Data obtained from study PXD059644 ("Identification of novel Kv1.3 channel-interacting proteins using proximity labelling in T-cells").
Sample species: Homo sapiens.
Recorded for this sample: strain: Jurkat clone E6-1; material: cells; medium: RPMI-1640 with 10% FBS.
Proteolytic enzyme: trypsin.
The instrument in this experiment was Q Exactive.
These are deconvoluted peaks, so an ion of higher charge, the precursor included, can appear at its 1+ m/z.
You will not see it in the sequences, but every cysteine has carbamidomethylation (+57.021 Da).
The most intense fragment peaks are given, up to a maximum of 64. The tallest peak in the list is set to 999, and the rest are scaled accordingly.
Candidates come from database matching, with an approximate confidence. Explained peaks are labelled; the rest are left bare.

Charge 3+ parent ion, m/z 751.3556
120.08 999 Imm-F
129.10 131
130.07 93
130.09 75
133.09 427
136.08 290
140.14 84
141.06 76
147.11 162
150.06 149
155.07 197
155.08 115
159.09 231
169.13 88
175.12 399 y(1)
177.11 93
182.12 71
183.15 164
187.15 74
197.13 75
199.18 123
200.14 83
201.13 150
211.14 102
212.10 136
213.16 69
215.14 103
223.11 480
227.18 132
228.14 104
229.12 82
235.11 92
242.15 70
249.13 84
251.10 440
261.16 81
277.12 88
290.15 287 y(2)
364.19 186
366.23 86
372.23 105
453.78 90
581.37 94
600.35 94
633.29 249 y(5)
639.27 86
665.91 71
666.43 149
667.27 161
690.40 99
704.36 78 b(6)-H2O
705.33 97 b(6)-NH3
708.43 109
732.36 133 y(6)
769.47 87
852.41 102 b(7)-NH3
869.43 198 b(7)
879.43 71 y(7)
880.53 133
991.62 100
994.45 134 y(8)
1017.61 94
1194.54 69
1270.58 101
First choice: QQHITNFLFEDFVEVDDR
Estimated confidence: good, 90%
Other possibilities: nothing close
Mods: none; Molecular formula: C101H146N26O33; Bonds covered: 7 of 17; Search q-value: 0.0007; Observed mass: 2251.045 Da